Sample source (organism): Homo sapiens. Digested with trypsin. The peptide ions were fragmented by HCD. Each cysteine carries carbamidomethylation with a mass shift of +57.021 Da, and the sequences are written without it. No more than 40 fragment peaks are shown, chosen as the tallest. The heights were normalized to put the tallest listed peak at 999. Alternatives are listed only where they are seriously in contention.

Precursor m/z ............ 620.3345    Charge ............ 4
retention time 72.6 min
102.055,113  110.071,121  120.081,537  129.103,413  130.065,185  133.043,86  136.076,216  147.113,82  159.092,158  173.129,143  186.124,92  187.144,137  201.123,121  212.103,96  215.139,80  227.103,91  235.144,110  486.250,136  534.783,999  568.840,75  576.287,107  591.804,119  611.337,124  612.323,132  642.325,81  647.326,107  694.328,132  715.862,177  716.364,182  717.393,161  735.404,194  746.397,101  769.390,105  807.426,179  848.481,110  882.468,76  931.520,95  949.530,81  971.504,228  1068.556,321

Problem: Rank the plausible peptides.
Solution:
1. GKSFTLTITVFTNPPQVATYHR (secure, 99%)

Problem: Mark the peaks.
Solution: 110.071 -> H immonium, 120.081 -> F immonium, 136.076 -> Y immonium, 173.129 -> internal TV-28, 186.124 -> b(2), 187.144 -> internal TL-28, 201.123 -> internal TV, 212.103 -> internal NP, 215.139 -> internal TL, 486.250 -> y(8)(2+), 534.783 -> y(9)(2+), 576.287 -> y(4), 591.804 -> y(10)(2+), 642.325 -> y(11)(2+), 647.326 -> y(5), 715.862 -> y(12)(2+), 716.364 -> y(12)(2+)+i, 717.393 -> b(7)-18, 735.404 -> b(7), 746.397 -> y(6), 848.481 -> b(8), 931.520 -> b(9)-18, 949.530 -> b(9), 971.504 -> y(8), 1068.556 -> y(9)

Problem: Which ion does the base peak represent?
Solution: Ion: y(9)(2+). m/z: 534.783. Corresponds to the last 9 residues (PPQVATYHR), charge 2+.

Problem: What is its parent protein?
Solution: Runt-related transcription factor 1 (RUNX1, Q01196), residues 143 to 164; the same sequence is also encoded elsewhere (other genes: 1).